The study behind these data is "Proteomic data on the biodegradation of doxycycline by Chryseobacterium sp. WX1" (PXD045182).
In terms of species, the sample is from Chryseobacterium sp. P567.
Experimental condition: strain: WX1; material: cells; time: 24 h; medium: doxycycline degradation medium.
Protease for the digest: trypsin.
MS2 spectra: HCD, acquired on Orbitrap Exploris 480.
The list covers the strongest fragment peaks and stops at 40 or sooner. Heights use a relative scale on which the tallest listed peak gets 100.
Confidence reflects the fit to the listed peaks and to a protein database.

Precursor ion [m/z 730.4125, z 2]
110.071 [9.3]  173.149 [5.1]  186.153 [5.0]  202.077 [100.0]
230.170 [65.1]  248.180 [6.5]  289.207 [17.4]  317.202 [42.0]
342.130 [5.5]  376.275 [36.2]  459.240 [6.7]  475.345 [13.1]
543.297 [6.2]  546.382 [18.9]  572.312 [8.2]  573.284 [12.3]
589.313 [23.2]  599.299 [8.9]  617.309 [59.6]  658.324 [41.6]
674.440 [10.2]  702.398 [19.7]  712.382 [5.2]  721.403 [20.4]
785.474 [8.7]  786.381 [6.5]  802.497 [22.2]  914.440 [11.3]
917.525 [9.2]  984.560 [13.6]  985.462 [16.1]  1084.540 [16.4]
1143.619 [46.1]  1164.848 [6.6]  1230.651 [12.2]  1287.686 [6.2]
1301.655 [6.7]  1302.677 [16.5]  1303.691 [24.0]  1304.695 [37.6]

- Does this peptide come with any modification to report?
  Yes. Reportable: a TMT 6/10/11-plex tag on the N-terminus and a TMT 6/10/11-plex tag on K9.

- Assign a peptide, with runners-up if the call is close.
  [TMT6plex]-SPEDQQAVK[TMT6plex] - 99%

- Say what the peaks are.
  intact tag at 230.170; a1 at 289.207; b1 at 317.202; internal PED at 342.130; y1 at 376.275; y2 at 475.345; b3 at 543.297; y3 at 546.382; y8 2+ at 572.312; b4 at 658.324; y4 at 674.440; precursor-H2O 2+ at 721.403; y5-NH3 at 785.474; b5 at 786.381; y5 at 802.497; b6 at 914.440; y6 at 917.525; b8 at 1084.540; y8 at 1143.619

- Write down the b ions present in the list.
  b1, b3, b4, b5, b6 and b8.

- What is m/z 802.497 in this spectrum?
  The ion y5 accounts for m/z 802.497: the last 5 residues (QQAVK), charge 1+.

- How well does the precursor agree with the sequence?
  The mass error is +1.4 ppm, as the calculated m/z is 730.4115.

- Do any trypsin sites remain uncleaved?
  None were missed.